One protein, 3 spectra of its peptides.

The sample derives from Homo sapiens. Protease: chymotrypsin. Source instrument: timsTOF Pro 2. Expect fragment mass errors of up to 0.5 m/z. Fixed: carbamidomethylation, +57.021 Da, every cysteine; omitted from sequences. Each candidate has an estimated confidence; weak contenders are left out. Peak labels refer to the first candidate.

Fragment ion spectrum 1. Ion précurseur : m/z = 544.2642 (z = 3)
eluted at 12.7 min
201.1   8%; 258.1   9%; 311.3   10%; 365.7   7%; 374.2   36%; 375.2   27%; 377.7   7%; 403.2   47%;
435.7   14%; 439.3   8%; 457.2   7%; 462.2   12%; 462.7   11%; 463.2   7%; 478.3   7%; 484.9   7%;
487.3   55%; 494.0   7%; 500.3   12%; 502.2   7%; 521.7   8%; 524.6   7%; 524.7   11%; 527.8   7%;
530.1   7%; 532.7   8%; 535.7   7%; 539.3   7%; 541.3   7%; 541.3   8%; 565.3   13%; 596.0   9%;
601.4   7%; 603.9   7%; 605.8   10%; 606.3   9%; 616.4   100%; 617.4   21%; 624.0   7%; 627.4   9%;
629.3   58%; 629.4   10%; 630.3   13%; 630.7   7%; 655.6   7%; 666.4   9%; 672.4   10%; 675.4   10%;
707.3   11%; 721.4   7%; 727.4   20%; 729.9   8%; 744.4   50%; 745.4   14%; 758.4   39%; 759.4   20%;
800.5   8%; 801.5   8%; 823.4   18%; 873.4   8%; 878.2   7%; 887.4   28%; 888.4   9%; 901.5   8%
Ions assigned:
616.4,y5
629.3,b5 or b10²⁺
487.3,y4
744.4,y6
403.2,b3
758.4,b6
374.2,y3
887.4,b7
617.4,y5+i
727.4,y6-NH3
759.4,b6+i
745.4,y6+i
500.3,b4
707.3,b11²⁺
605.8,y10-H2O²⁺
888.4,b7+i
873.4,y7
201.1,y2-NH3
601.4,a5
Possible identities: {"RM[+15.9949]VPEEEQELRAQ": "99%"}

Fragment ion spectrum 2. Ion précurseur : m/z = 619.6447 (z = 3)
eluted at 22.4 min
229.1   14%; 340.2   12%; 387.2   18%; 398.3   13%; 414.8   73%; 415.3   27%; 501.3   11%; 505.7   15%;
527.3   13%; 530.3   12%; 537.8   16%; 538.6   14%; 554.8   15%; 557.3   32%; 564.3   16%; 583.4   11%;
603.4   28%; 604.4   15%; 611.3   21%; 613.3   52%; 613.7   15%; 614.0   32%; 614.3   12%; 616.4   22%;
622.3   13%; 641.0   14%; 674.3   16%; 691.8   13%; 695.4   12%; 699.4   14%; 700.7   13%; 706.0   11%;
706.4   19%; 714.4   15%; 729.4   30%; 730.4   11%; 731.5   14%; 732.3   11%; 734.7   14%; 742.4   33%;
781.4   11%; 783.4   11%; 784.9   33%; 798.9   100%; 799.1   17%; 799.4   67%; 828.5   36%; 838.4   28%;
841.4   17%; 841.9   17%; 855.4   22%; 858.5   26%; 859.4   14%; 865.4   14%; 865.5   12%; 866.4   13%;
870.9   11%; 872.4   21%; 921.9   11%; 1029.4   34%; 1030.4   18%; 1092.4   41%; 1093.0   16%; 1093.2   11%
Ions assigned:
798.9,b13²⁺
613.3,b5
742.4,b6
614.0,prec-H2O³⁺
729.4,y6
858.5,y7
616.4,y5
855.4,b14²⁺
387.2,b3
714.4,a6
859.4,y7+i
699.4,b11²⁺
730.4,y6+i
Possible identities: {"RMVPEEEQELRAQLE": "99%"}

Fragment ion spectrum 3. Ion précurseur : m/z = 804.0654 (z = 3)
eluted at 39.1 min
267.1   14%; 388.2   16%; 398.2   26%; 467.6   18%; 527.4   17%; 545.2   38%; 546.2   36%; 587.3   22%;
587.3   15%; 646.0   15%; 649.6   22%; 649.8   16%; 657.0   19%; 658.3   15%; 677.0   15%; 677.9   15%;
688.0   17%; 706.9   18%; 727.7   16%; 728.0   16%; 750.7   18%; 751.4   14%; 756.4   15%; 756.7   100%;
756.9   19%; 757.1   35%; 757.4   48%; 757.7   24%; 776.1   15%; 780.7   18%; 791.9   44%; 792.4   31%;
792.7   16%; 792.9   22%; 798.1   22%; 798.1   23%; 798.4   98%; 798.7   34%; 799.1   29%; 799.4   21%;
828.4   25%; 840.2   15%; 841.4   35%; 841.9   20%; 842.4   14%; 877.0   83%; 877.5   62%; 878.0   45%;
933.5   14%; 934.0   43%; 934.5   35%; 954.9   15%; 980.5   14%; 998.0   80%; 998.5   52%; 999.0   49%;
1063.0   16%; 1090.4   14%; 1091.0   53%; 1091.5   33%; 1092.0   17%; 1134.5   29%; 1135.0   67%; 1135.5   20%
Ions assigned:
798.4,prec-H2O³⁺
877.0,y16²⁺
998.0,y18²⁺
1135.0,y21²⁺
1091.0,y20²⁺
791.9,y14²⁺ or b16²⁺
934.0,y17²⁺
545.2,b6
841.4,y15²⁺
398.2,b5-H2O
828.4,b9
780.7,y22³⁺
706.9,y12²⁺
727.7,b15²⁺ or y20³⁺
1063.0,y19²⁺
388.2,a5
677.9,b14²⁺
756.4,y13²⁺
658.3,b7
980.5,b11-H2O
Possible identities: {"AASGEELAVAVAERVQEKDSGFF": "99%"}

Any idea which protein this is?
Retinaldehyde-binding protein 1 (RLBP1, P12271).

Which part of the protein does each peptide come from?
RMVPEEEQELRAQ (9-21), RMVPEEEQELRAQLE (9-23), AASGEELAVAVAERVQEKDSGFF (74-96).

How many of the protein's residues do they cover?
Coverage by residue: 38 of 317 (12%).